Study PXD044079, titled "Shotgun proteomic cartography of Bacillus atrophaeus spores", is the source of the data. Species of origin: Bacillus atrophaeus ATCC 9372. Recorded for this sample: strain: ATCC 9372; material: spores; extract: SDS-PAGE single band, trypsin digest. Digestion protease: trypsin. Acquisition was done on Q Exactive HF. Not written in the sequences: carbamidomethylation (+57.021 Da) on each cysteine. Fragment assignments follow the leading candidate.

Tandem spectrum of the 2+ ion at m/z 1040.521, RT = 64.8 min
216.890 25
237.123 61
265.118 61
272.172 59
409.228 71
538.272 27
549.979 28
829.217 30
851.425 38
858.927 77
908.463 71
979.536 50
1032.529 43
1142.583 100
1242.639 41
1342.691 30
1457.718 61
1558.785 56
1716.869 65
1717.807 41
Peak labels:
237.123	a2
265.118	b2
272.172	y2
409.228	y3
538.272	y4
851.425	y7
858.927	y15^2+
908.463	y16^2+
979.536	y8
1142.583	y9
1342.691	y11
1457.718	y12
1558.785	y13
1716.869	y15
Shortlist: {"TYVGTTDTVYKEALEHPR": "99%"}
Mods: none
Molecular formula: C92H142N24O31
Monoisotopic mass: 2079.0273 Da
Intensity explained: 80%
Bonds covered: 11 of 17
Order not shown by the fragments: T1-Y2, G4-T5, T8-V9, E12-L14, P17-R18